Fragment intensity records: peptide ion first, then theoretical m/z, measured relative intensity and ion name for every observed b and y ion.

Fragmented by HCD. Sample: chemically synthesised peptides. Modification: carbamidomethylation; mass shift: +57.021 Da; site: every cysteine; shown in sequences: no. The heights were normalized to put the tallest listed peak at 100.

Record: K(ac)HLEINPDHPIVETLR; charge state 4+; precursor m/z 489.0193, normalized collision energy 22
```text
175.119 (1) [y1]
275.653 (4) [b4^2]
308.172 (3) [b2]
332.195 (3) [b5^2]
389.216 (9) [b6^2]
392.884 (20) [y10^3]
414.253 (3) [y7^2]
421.256 (4) [b3]
430.898 (4) [y11^3]
468.593 (1) [y12^3]
482.782 (6) [y8^2]
518.293 (6) [y4]
540.296 (3) [y9^2]
550.298 (32) [b4]
563.786 (1) [b9^2]
588.822 (100) [y10^2]
617.362 (5) [y5]
645.844 (23) [y11^2]
663.382 (19) [b5]
668.854 (4) [b11^2]
702.386 (1) [y12^2]
718.388 (2) [b12^2]
777.425 (6) [b6]
827.499 (7) [y7]
```

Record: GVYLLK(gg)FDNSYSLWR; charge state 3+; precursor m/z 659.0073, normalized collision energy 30
```text
157.097 (31) [b2]
175.119 (17) [y1]
320.160 (94) [b3]
361.198 (34) [y2]
433.245 (26) [b4]
474.282 (19) [y3]
546.329 (13) [b5]
561.314 (96) [y4]
715.347 (94) [y10^2]
724.378 (60) [y5]
771.889 (100) [y11^2]
788.466 (10) [b6]
811.410 (39) [y6]
828.431 (26) [y12^2]
900.951 (9) [b14^2]
909.962 (38) [y13^2]
925.453 (39) [y7]
1040.480 (41) [y8]
1187.548 (90) [y9]
```

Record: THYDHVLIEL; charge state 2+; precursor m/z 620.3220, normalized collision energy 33
```text
132.102 (14) [y1]
239.114 (31) [b2]
261.145 (5) [y2]
327.635 (51) [b5^2]
374.229 (4) [y3]
377.169 (100) [b6^2]
402.177 (7) [b3]
433.711 (61) [b7^2]
490.253 (14) [b8^2]
517.204 (11) [b4]
554.775 (6) [b9^2]
654.263 (100) [b5]
753.331 (75) [b6]
866.416 (53) [b7]
979.500 (13) [b8]
1001.530 (2) [y8]
1108.542 (4) [b9]
```

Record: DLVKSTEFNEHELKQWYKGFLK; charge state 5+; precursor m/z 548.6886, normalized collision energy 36
```text
147.113 (92) [y1]
229.118 (100) [b2]
260.197 (23) [y2]
328.187 (8) [b3]
464.287 (38) [y4]
471.266 (8) [y7^2]
526.293 (46) [y12^3]
535.295 (15) [y8^2]
569.307 (8) [y13^3]
592.382 (31) [y5]
599.343 (15) [y9^2]
600.304 (15) [b15^3]
607.321 (46) [y14^3]
655.885 (15) [y10^2]
656.344 (69) [y15^3]
699.358 (15) [y16^3]
720.406 (15) [y11^2]
733.041 (15) [y17^3]
755.445 (23) [y6]
762.051 (62) [y18^3]
773.404 (15) [b7]
788.935 (23) [y12^2]
804.750 (15) [y19^3]
853.457 (8) [y13^2]
910.478 (15) [y14^2]
941.524 (15) [y7]
984.012 (15) [y15^2]
1048.534 (15) [y16^2]
```

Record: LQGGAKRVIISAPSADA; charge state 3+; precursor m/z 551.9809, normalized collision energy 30
```text
205.082 (100) [y2]
242.150 (33) [b2]
276.119 (7) [y3]
299.171 (6) [b3]
460.204 (9) [y5]
462.293 (4) [b9^2]
518.835 (8) [b10^2]
562.351 (10) [b11^2]
597.870 (94) [b12^2]
646.396 (16) [b13^2]
689.912 (78) [b14^2]
711.426 (20) [b7]
725.430 (41) [b15^2]
782.944 (90) [b16^2]
923.578 (6) [b9]
1036.663 (9) [b10]
1194.732 (15) [b12]
```

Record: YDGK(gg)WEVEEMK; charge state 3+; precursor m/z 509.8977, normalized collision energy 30
```text
147.113 (28) [y1]
278.153 (51) [y2]
279.098 (33) [b2]
289.632 (5) [b4^2]
318.157 (4) [y5^2]
336.119 (5) [b3]
382.672 (4) [b5^2]
407.196 (23) [y3]
447.193 (6) [b6^2]
536.238 (76) [y4]
578.257 (16) [b4]
596.787 (10) [y8^2]
625.298 (9) [y9^2]
635.307 (100) [y5]
682.811 (7) [y10^2]
764.336 (70) [b5]
893.379 (19) [b6]
950.429 (53) [y7]
992.447 (4) [b7]
```

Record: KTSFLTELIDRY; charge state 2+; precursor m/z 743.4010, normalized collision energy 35
```text
182.081 (22) [y1]
230.150 (29) [b2]
317.182 (10) [b3]
338.182 (75) [y2]
453.209 (16) [y3]
464.250 (8) [b4]
566.293 (24) [y4]
577.334 (14) [b5]
652.864 (10) [b11^2]
678.382 (6) [b6]
679.377 (39) [y5]
807.425 (6) [b7]
808.420 (33) [y6]
909.468 (100) [y7]
920.509 (6) [b8]
1022.552 (53) [y8]
1033.593 (2) [b9]
1148.620 (4) [b10]
1169.620 (29) [y9]
1256.652 (73) [y10]
1357.700 (41) [y11]
```

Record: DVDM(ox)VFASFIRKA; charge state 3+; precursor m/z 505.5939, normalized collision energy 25
```text
215.103 (13) [b2]
330.130 (2) [b3]
361.221 (2) [y6^2]
374.251 (2) [y3]
396.740 (1) [y7^2]
470.274 (7) [y8^2]
487.335 (1) [y4]
519.808 (7) [y9^2]
593.326 (10) [y10^2]
634.404 (2) [y5]
650.840 (100) [y11^2]
721.436 (6) [y6]
792.473 (5) [y7]
939.541 (4) [y8]
```